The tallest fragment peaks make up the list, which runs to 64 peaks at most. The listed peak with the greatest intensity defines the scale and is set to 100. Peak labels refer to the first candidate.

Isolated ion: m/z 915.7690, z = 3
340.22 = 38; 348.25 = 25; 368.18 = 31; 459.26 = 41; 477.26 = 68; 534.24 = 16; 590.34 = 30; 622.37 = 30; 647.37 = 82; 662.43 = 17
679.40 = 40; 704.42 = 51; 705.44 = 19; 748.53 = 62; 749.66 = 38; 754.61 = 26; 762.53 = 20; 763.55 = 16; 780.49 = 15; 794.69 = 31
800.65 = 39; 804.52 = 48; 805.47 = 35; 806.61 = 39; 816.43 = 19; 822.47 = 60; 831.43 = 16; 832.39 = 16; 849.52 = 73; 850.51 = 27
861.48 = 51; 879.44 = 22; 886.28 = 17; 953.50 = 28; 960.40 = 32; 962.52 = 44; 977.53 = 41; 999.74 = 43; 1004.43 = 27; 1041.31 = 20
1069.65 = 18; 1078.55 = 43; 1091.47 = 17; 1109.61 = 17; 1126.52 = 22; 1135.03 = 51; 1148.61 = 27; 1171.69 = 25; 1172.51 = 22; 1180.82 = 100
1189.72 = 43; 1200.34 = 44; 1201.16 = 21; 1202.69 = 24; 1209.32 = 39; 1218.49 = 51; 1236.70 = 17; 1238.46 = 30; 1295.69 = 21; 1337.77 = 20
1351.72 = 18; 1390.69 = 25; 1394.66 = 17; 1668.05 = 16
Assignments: none
Sequence: unknown

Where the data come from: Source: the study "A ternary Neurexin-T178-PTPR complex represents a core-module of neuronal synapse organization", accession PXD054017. The study covers Mus musculus and Rattus norvegicus. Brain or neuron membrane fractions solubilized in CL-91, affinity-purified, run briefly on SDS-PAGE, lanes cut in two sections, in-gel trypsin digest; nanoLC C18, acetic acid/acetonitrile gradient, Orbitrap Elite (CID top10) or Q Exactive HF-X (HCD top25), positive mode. Conditions of this sample: material: brain membrane fraction; treatment: affinity purification with anti-NRX1-3; method: Orbitrap Elite, CID top10. Digestion was done with trypsin. Fragment tolerance: 0.5 m/z.